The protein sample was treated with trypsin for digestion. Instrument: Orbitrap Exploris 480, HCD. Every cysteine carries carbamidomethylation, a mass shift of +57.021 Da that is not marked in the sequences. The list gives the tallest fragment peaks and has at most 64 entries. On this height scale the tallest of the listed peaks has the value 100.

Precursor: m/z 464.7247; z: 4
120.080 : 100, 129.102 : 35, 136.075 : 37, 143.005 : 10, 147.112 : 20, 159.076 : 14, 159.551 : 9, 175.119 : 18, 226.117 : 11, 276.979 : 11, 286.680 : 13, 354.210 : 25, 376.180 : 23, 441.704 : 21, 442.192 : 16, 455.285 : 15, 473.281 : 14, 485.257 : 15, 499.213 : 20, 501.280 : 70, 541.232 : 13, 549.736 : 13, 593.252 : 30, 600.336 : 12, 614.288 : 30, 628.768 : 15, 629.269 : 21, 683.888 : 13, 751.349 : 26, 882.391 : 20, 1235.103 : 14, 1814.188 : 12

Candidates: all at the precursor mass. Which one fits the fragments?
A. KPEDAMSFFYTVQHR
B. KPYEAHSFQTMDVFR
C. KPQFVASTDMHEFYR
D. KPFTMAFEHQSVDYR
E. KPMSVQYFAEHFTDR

Result: C, KPQFVASTDMHEFYR.

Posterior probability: 0.99
Labelled peaks: imm(F) at 120.08, imm(Y) at 136.08, internal-AS at 159.08, y1 at 175.12, internal-PQ at 226.12, b3 at 354.21, y5 2+ at 376.18, y6 2+ at 441.70, y3 at 485.26, y7 2+ at 499.21, b4 at 501.28, y8-NH3 2+ at 541.23, y8 2+ at 549.74, y9 2+ at 593.25, y4 at 614.29, y10 2+ at 628.77, y10 2+ M+1 at 629.27, y5 at 751.35, y6 at 882.39